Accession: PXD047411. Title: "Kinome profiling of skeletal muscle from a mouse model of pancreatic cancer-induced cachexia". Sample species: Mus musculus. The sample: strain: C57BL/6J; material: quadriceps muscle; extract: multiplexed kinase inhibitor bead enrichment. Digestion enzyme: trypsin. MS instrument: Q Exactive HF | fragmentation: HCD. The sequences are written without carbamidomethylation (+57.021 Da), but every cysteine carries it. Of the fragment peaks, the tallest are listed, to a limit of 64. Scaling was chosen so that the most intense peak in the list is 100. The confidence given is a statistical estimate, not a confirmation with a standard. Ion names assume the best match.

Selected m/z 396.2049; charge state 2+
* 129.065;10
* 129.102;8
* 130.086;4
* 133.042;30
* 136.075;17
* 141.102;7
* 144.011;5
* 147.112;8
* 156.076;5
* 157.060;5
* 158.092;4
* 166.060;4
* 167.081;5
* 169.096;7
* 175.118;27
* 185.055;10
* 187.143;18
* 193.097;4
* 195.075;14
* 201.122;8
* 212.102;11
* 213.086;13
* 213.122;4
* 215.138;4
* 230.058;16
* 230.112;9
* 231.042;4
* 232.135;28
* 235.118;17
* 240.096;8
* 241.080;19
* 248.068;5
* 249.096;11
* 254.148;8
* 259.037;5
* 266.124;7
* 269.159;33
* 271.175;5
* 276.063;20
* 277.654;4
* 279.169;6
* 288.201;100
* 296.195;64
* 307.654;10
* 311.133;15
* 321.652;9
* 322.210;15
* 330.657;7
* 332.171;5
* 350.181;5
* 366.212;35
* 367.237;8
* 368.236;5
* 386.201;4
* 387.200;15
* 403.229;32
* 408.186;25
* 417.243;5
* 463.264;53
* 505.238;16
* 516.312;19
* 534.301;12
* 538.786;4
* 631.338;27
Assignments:
m/z 269.159: y2
m/z 366.212: y3
m/z 463.264: y4
m/z 232.135: y4²⁺
m/z 534.301: y5
m/z 330.657: b6²⁺
m/z 240.096: b2-H2O
m/z 241.080: b2-NH3
m/z 311.133: b3-H2O
m/z 408.186: b4-H2O
m/z 505.238: b5-H2O
m/z 321.652: b6-H2O²⁺
m/z 230.112: a2
m/z 387.200: parent-H2O²⁺
m/z 332.171: internal-PPH
Proposed peptide: QEAPPHI
Reliability: firm, 99%
PTMs: none
Chemical formula: C35H54N10O11
Calculated mass: 790.3974 Da
Share of listed intensity explained: 31%
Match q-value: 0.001
Measured neutral mass: 790.395 Da
Specificity: one end was not made by the enzyme
Residues whose order the peaks leave open: Q1-E2